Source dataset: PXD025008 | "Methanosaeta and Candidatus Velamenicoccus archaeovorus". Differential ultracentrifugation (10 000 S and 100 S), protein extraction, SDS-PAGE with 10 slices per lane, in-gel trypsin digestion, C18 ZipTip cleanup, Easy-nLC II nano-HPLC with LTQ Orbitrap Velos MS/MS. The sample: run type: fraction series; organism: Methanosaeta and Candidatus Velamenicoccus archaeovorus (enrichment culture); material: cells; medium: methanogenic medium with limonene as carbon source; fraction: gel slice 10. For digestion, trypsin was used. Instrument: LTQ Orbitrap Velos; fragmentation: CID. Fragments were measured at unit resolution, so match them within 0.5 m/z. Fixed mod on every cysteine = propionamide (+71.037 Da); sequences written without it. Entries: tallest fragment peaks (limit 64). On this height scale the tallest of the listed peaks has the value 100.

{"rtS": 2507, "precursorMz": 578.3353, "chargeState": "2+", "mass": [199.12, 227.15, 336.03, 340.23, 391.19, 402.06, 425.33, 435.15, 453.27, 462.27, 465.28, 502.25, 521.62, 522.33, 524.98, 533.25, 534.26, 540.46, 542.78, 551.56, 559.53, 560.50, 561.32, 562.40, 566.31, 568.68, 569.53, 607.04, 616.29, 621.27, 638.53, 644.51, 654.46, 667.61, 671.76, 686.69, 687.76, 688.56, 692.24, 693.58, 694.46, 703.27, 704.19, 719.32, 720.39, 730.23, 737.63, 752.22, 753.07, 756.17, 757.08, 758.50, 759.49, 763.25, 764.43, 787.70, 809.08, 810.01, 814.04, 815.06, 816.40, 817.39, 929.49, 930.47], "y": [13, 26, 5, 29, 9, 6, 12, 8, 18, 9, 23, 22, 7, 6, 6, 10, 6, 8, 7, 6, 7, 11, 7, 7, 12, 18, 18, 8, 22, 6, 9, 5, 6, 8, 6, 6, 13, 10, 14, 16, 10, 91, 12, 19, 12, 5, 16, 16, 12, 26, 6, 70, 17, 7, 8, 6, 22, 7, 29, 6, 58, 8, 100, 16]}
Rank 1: ILLISNPEEK (confidence 99%)
Mods: none
Monoisotopic mass: 1154.6547 Da
Mass error: +1.2 ppm
Explained intensity: 46%
Observed mass: 1154.656 Da
What each peak is: a2 = 199.12 | b2 = 227.15 | b3 = 340.23 | a4 = 425.33 | b4 = 453.27 | y8++ = 465.28 | y4 = 502.25 | b5-H2O = 522.33 | b5 = 540.46 | y5 = 616.29 | b6 = 654.46 | y6 = 703.27 | y6 M+1 = 704.19 | y7 = 816.40 | y7 M+1 = 817.39 | y8 = 929.49 | y8 M+1 = 930.47